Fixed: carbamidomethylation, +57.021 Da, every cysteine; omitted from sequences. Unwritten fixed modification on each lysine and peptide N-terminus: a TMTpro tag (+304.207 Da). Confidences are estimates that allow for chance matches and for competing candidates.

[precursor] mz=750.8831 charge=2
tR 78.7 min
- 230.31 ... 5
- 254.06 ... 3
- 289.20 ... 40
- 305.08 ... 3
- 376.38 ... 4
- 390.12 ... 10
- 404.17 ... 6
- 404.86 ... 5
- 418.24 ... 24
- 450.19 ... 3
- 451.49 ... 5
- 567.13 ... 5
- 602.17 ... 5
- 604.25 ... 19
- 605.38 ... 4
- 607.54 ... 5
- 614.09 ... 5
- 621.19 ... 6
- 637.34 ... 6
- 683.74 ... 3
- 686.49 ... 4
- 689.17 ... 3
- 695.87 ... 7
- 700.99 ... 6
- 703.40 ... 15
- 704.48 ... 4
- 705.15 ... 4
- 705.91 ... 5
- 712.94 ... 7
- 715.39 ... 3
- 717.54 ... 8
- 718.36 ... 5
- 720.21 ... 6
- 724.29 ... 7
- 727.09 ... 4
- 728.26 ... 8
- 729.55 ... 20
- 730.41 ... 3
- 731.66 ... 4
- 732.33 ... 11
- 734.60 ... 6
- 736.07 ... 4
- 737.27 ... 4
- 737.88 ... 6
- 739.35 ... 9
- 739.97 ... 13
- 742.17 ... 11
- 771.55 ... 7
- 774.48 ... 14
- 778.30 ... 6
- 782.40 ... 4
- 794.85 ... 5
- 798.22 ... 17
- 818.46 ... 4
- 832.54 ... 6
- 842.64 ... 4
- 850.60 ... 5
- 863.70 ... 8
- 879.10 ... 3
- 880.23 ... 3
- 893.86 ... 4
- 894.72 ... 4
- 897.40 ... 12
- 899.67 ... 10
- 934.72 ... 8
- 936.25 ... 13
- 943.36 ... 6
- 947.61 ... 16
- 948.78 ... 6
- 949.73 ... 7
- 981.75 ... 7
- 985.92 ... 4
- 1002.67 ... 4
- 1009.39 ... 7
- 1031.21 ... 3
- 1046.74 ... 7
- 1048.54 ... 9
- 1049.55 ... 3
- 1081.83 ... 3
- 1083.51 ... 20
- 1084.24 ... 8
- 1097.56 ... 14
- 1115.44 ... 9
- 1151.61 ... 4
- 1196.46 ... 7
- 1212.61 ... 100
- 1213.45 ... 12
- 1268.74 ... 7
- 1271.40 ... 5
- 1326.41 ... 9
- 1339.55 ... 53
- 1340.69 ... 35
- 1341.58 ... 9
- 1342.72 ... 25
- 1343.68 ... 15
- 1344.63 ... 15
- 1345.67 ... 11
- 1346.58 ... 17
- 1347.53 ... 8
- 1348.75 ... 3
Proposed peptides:
#1 LWVACYN[Deamidated]GGR, probability 0.99
Intensity explained: 33%; Bonds covered: 6 of 9; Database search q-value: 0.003; From protein: Regucalcin (Rgn, Q64374); Location: 214-223
Assigned peaks:
m/z 289.20: y3
m/z 404.17: y4
m/z 418.24: b1
m/z 604.25: b2
m/z 605.38: b2 iso1
m/z 703.40: b3
m/z 704.48: b3 iso1
m/z 742.17: prec-H2O++
m/z 774.48: b4
m/z 798.22: y7
m/z 897.40: y8
m/z 1083.51: y9
m/z 1097.56: b6
m/z 1212.61: b7
m/z 1213.45: b7 iso1

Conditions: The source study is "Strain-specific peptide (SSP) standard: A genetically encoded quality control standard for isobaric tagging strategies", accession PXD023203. The specimen is from Mus musculus. Sample details: material: liver; mixed channels: liver from 8 mouse strains (129S1/SvImJ, A/J, C57BL/6J, CAST/EiJ, NOD/ShiLtJ, NZO/HlLtJ, PWK/PhJ, WSB/EiJ). Cleaved with trypsin. Peptides were fragmented with CID and the spectra were recorded on Orbitrap Eclipse. Expect fragment mass errors of up to 0.5 m/z.